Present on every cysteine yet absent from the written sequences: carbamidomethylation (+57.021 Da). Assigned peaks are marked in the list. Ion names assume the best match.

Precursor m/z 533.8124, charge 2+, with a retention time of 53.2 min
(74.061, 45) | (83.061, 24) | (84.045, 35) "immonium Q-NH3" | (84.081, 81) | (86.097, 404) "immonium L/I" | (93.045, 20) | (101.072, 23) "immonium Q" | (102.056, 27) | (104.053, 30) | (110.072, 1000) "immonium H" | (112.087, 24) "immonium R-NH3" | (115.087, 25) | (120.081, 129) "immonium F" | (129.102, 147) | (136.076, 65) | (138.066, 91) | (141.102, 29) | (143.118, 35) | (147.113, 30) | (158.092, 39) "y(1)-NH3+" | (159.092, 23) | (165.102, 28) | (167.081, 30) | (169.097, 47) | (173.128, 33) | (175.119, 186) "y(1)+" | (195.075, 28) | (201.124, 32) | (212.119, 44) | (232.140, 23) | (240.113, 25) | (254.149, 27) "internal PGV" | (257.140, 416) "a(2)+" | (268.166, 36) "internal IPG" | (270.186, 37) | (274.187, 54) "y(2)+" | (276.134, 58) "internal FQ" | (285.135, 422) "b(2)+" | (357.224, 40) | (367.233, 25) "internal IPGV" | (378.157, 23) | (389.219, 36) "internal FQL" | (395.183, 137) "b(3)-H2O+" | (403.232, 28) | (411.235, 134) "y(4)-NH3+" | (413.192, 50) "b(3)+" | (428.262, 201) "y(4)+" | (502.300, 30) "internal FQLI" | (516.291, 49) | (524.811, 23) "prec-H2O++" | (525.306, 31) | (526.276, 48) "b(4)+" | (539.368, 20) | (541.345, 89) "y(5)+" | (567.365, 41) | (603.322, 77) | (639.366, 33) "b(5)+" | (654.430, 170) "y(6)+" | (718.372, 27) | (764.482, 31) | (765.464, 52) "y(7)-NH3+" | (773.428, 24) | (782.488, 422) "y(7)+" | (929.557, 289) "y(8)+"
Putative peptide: HFQLIPGVR
Confidence: 99%
Modifications: none | Molecular formula: C50H79N15O11 | Monoisotopic mass: 1065.6083 Da | Precursor mass error: +1.8 ppm | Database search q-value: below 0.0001 | Protein: Phosphate acyltransferase (plsX, Q1D9B1) | Residues: 122-130 | Organism: Myxococcus xanthus | Precursor neutral mass: 1065.610 Da

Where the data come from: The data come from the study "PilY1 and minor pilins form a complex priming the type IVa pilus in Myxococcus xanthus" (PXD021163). The analysed material came from Myxococcus xanthus DK 1622. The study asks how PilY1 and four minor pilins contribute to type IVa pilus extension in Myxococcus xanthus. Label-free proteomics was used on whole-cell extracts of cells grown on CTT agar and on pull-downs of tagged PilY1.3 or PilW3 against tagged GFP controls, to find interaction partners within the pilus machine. Sample details: strain: DK1622 derivative. Digestion: trypsin. Data were collected on Q Exactive.